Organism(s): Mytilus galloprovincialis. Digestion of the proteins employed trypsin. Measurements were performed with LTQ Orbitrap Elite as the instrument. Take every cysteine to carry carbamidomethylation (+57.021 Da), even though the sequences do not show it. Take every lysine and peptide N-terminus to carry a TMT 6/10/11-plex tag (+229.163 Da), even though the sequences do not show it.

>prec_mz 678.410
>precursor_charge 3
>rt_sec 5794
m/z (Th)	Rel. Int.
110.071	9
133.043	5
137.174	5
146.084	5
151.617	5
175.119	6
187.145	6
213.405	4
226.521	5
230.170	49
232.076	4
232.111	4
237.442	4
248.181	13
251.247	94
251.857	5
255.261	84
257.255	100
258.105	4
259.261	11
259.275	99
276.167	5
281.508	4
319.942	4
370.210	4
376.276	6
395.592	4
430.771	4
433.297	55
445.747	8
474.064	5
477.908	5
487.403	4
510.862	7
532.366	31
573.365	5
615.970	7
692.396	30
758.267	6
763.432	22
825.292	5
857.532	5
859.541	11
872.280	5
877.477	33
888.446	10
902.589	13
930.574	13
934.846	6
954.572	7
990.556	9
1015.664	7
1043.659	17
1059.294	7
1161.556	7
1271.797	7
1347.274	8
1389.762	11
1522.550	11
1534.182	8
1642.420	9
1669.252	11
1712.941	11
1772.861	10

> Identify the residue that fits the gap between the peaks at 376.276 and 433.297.
The gap is 57.021, which matches glycine (G), residue mass 57.021.

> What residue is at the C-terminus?
K = lysine.

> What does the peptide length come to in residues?
Length: 13 residues.

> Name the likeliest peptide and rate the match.
1) GKNTALLNACVGK - 99%

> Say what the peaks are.
133.043 -> immonium C(cam); 230.170 -> cleaved tag; 376.276 -> y1; 433.297 -> y2; 532.366 -> y3; 692.396 -> y4; 763.432 -> y5; 859.541 -> b4; 877.477 -> y6; 930.574 -> b5; 990.556 -> y7; 1015.664 -> a6; 1043.659 -> b6; 1389.762 -> y11